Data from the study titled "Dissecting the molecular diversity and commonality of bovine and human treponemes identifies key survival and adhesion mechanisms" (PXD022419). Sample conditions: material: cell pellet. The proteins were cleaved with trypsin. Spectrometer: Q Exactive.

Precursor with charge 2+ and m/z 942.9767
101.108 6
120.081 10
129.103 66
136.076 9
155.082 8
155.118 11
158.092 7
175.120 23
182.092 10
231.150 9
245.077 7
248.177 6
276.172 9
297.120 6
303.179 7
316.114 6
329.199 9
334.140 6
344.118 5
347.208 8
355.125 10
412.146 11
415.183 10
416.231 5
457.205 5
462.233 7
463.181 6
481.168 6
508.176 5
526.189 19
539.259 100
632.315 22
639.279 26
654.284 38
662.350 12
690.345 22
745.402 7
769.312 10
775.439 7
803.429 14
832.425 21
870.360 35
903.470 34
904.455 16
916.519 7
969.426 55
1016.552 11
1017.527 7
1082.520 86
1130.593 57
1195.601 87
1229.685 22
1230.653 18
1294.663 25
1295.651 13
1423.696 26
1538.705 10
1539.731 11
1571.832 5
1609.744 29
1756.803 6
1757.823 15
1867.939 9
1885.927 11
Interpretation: KFADEVIIVTDDGSYGR (99%)
Modified residues: none; Formula: C83H129N21O29; Precursor error: +6.5 ppm; Intensity explained: 58%; Bond coverage: 12 of 16; From protein: Sulfide dehydrogenase subunit beta (sudB, A0A0B7GTU7); Residues: 148-164; Measured neutral mass: 1883.939 Da
Ions assigned:
175.12 y1
539.26 y5
654.28 y6
769.31 y7
870.36 y8
969.43 y9
1082.52 y10
1195.60 y11
1294.66 y12
1423.70 y13
1538.71 y14
1609.74 y15
276.17 b2
347.21 b3
462.23 b4
690.35 b6
803.43 b7
916.52 b8
158.09 y1-NH3
329.20 b3-H2O
101.11 a1
248.18 a2
662.35 a6
775.44 a7
245.08 int(DE)
316.11 int(ADE)
334.14 int(FAD)
415.18 int(ADEV)
463.18 int(FADE)
120.08 imm F
136.08 imm Y